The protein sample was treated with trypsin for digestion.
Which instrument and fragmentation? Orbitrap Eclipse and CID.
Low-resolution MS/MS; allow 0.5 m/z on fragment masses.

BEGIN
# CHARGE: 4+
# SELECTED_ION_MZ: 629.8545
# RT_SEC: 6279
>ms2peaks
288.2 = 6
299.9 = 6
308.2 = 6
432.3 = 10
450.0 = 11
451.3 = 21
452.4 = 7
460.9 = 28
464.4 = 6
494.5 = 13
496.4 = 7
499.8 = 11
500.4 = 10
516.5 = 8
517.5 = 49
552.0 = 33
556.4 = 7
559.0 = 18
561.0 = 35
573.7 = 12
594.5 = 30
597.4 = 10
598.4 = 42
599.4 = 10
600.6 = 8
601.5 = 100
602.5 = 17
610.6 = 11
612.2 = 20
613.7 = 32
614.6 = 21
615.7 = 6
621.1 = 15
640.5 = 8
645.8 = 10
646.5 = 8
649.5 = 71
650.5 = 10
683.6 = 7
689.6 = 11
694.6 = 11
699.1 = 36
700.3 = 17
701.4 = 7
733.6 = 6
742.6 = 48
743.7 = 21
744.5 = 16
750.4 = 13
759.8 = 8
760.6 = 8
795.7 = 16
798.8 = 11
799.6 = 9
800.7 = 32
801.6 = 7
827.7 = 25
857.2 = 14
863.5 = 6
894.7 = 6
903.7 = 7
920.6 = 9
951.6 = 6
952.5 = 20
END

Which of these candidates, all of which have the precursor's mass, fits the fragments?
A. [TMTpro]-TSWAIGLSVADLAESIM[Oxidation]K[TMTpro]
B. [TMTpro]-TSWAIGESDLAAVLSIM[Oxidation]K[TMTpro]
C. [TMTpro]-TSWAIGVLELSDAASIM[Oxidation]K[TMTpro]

Candidate A.

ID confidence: confident
Fragment matches: 299.9 is y2(2+), 451.3 is y1, 452.4 is y1 iso1, 464.4 is y5(2+), 499.8 is y6(2+), 556.4 is y7(2+), 561.0 is b8(2+), 598.4 is y2, 599.4 is y2 iso1, 601.5 is b9-H2O(2+), 610.6 is b9(2+), 645.8 is b10(2+), 649.5 is y9(2+), 699.1 is y10(2+), 742.6 is y11(2+), 750.4 is b4, 759.8 is b12(2+), 795.7 is b13(2+), 827.7 is y13(2+), 863.5 is b5, 894.7 is b15-H2O(2+), 903.7 is b15(2+), 920.6 is b6